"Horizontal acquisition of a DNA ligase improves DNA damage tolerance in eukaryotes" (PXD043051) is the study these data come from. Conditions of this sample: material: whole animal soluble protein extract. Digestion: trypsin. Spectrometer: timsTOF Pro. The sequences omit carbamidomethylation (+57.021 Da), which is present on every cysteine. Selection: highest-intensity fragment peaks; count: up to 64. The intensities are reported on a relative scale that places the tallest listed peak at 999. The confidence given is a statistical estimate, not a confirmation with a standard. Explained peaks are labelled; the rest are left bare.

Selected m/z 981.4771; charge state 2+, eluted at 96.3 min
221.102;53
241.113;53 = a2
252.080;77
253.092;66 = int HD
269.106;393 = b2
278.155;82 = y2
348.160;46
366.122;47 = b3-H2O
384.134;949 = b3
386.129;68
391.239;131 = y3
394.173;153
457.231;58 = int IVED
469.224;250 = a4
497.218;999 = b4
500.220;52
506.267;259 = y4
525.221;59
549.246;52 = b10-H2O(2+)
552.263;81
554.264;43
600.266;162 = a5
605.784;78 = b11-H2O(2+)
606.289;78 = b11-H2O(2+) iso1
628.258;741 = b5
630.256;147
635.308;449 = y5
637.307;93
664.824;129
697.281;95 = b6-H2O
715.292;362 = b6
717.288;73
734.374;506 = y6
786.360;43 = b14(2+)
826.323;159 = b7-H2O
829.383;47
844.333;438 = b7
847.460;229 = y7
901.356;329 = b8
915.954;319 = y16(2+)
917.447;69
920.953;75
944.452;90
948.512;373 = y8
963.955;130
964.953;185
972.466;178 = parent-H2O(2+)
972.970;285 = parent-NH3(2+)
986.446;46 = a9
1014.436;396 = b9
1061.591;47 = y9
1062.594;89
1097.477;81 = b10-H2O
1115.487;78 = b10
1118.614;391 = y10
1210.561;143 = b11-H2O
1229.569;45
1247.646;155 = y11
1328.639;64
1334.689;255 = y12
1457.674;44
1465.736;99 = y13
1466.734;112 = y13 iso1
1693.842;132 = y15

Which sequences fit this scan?
MHDIMSEGITIVEDIMK
Assignment confidence: near certain, 99%
Other candidates: none

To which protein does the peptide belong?
Uncharacterized protein (XAT740_LOCUS141, A0A813P6D3, Adineta ricciae), residues 51 to 67; number of other genes with the same peptide: 10.

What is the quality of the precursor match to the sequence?
By calculation the m/z is 981.4727, which means an error of +4.5 ppm.